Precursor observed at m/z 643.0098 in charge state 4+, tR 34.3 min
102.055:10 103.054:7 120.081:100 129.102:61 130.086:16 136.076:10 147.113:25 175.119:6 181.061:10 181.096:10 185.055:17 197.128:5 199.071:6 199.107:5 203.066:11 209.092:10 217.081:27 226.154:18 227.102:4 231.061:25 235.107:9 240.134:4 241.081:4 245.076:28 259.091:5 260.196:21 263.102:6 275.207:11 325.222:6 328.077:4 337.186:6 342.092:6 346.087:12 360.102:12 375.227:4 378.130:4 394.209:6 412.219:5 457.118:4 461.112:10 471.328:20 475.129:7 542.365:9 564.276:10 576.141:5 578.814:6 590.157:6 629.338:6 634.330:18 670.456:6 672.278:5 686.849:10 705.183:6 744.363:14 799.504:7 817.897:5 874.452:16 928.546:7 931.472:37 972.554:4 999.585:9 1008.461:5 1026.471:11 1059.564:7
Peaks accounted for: 147.113 [y1 +K], 275.207 [y2 +K], 471.328 [y4 +PV], 542.365 [y5 +A], 670.456 [y6 +K], 799.504 [y7 +E], 928.546 [y8 +E], 999.585 [y9 +A], 629.338 [y11(2+) +EE], 686.849 [y12(2+) +D], 744.363 [y13(2+) +D], 817.897 [y14(2+) +F], 245.076 [b2 +DE], 360.102 [b3 +D], 475.129 [b4 +D], 590.157 [b5 +D], 705.183 [b6 +D], 129.102 [y1-H2O], 130.086 [y1-NH3], 342.092 [b3-H2O], 457.118 [b4-H2O], 217.081 [a2], 197.128 [int(PV)], 203.066 [int(DD-CO)], 231.061 [int(DD)], 235.107 [int(DF-CO)], 241.081 [int(EE-H2O)], 259.091 [int(EE)], 263.102 [int(DF)], 325.222 [int(PVK)], 346.087 [int(DDD)], 378.130 [int(DDF)], 461.112 [int(DDDD)], 102.055 [immonium E], 120.081 [immonium F]
Proposed peptides:
* DEDDDDDDFDDEEAEEKAPVKK	confident
Monoisotopic mass: 2568.0147 Da; Mass error: -1.8 ppm; Cleavages seen: 17 of 21; Species: Homo sapiens; Observed mass: 2568.010 Da; Stretches of unproven order: D1-E2, P19-V20

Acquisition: Biological source: Homo sapiens. Recorded for this sample: strain: HUVEC (primary human umbilical vein endothelial cells); material: endothelial cells; treatment: interleukin 1-beta; extract: nuclear protein fraction; method: label-free DDA, Q Exactive. Spectra were acquired by HCD fragmentation.